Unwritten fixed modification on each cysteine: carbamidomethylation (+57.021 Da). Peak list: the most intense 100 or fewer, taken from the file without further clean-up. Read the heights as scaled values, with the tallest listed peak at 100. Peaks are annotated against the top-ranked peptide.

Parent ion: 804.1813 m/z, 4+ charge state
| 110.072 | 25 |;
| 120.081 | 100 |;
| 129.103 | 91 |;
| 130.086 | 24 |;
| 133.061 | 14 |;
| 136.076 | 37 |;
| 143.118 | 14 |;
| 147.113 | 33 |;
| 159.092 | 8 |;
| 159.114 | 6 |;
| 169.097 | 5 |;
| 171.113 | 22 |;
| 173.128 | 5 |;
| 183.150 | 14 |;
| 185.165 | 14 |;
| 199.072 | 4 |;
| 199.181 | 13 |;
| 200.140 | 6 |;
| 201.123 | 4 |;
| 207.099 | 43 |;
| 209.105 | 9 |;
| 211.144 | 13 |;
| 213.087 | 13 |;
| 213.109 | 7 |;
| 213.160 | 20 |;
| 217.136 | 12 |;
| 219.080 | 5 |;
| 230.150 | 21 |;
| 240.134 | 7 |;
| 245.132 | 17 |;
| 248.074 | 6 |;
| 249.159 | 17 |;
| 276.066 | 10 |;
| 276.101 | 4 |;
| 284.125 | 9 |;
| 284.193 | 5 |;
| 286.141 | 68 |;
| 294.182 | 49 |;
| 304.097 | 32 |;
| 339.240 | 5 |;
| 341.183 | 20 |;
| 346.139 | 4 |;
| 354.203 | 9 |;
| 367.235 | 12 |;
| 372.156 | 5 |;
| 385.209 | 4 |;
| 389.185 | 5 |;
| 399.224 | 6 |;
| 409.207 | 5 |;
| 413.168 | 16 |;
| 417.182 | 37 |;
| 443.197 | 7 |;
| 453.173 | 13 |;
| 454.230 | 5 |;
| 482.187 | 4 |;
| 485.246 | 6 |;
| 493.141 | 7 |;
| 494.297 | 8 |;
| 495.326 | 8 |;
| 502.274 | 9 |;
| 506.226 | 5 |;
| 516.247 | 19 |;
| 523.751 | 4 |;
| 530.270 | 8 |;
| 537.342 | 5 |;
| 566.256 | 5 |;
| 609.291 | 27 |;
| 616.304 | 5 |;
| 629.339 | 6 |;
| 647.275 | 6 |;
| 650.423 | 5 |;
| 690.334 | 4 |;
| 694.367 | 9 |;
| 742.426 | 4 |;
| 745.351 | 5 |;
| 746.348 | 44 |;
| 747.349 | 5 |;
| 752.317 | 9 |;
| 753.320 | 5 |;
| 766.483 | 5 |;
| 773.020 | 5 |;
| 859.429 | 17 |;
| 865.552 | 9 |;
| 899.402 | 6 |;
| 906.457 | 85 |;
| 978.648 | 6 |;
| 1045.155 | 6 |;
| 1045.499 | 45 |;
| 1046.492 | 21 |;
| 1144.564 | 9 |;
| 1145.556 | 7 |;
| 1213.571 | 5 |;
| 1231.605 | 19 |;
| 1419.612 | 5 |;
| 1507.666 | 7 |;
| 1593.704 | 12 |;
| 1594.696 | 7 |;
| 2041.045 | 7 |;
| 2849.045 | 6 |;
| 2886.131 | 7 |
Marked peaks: [(120.081, "Imm-F"), (129.103, "y1-18"), (286.141, "b3"), (294.182, "y2"), (1045.499, "y9"), (746.348, "y6"), (417.182, "b4"), (147.113, "y1"), (304.097, "internal GDM"), (609.291, "y5"), (110.072, "Imm-H"), (130.086, "y1-17"), (171.113, "b2"), (1231.605, "y11"), (859.429, "y7"), (143.118, "a2"), (453.173, "internal HAED"), (367.235, "internal PLGV"), (1593.704, "y15"), (502.274, "a5"), (1144.564, "y10"), (530.270, "b5"), (1594.696, "y15 iso1"), (629.339, "b6"), (399.224, "internal VGEI"), (537.342, "internal PLGVGL"), (1213.571, "y11-18"), (409.207, "y3"), (389.185, "a4"), (747.349, "y6 iso1"), (339.240, "internal KPL"), (616.304, "y11^2"), (742.426, "b7"), (276.101, "internal SGM")]
First choice: IGDMLVLTKPLGVGLLSSGMSVGEIHAEDFK (prob. 99%)
Molecular formula: C143H237N35O44S2
Mass error: +4.2 ppm
Bond coverage: 16 of 30
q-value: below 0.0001
Observed mass: 3212.696 Da
Looks chimeric with: LYNDPAAQGVDTFLPDAESFIK, charge 3, m/z 804.40; its peaks: y4 494.297, b4 506.226, b7 745.351, y8 906.457

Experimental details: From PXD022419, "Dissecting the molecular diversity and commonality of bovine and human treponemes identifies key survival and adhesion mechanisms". Experimental condition: material: cell pellet. Proteins were cut into peptides with trypsin. Acquired on Q Exactive.